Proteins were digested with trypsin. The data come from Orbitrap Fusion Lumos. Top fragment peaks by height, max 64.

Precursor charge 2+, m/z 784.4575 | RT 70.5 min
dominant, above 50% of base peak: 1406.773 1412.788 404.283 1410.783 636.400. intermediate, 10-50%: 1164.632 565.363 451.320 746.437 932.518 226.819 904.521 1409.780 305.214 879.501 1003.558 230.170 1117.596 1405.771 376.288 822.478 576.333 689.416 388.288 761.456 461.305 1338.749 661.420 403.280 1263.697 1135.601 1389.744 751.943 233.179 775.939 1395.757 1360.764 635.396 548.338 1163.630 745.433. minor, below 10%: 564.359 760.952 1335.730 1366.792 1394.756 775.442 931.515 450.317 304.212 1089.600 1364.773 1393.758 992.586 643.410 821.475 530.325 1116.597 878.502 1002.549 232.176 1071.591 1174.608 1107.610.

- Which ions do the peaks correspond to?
  m/z 305.214: tag ion
m/z 376.288: a1
m/z 404.283: b1
m/z 451.320: y1
m/z 461.305: b2
m/z 548.338: a3
m/z 565.363: y2
m/z 576.333: b3
m/z 636.400: y3
m/z 661.420: a4
m/z 689.416: b4
m/z 746.437: b5
m/z 775.939: parent-NH3²⁺
m/z 822.478: y4
m/z 879.501: y5
m/z 904.521: a6
m/z 932.518: b6
m/z 992.586: y6
m/z 1003.558: b7
m/z 1089.600: y7-H2O
m/z 1107.610: y7
m/z 1117.596: b8
m/z 1164.632: y8

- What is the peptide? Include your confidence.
  [TMTpro]-VGS[Formyl]LGWANK[TMTpro]
Probability: 0.90

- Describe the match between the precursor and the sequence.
  Against the calculated m/z of 784.4580, the error is -0.7 ppm.

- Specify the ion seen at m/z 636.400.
  The ion y3 accounts for m/z 636.400: the last 3 residues (ANK), charge 1+.

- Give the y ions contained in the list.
  y1, y2, y3, y4, y5, y6, y7 and y8.